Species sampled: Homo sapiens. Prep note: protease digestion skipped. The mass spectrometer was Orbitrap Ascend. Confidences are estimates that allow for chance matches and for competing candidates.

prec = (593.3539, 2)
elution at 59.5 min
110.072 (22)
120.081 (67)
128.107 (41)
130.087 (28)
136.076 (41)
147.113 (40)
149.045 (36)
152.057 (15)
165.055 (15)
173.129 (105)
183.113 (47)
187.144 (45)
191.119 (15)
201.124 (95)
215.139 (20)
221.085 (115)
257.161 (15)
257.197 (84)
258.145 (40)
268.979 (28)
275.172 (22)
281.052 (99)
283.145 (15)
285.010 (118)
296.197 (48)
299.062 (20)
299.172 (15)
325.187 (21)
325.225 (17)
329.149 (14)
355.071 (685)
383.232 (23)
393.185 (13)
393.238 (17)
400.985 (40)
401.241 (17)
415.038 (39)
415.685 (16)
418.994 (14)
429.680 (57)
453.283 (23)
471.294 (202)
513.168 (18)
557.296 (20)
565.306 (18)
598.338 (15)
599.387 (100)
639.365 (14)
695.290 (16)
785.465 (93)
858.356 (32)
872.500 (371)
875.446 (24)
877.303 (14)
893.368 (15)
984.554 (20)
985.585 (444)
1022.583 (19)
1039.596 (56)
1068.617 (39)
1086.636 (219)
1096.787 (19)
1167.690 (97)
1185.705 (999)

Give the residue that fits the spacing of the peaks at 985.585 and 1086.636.
Between the peaks lies a gap of 101.051, matching threonine (T), for which the residue mass is 101.048.

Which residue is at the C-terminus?
K, that is, lysine.

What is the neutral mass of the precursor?
1184.693 Da, from (m/z − 1.00728) × 2.

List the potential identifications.
VTLSWKPVQK 99%

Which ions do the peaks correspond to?
- 130.087: y1-NH3
- 147.113: y1
- 173.129: a2
- 183.113: b2-H2O
- 201.124: b2
- 257.161: y2-H2O
- 258.145: y2-NH3
- 275.172: y2
- 296.197: b3-H2O
- 325.187: internal-PVQ
- 325.225: internal-KPV
- 383.232: b4-H2O
- 393.238: y6²⁺
- 401.241: b4
- 453.283: y4-H2O
- 471.294: y4
- 599.387: y5
- 785.465: y6
- 872.500: y7
- 985.585: y8
- 1039.596: b9
- 1068.617: y9-H2O
- 1086.636: y9
- 1185.705: p

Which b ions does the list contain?
b2, b4 and b9.

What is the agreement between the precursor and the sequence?
Taking 593.3531 as the calculated m/z, the error equals +1.3 ppm.

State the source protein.
Apoptosis inhibitor 5 (API5, Q9BZZ5), residues 439 to 448.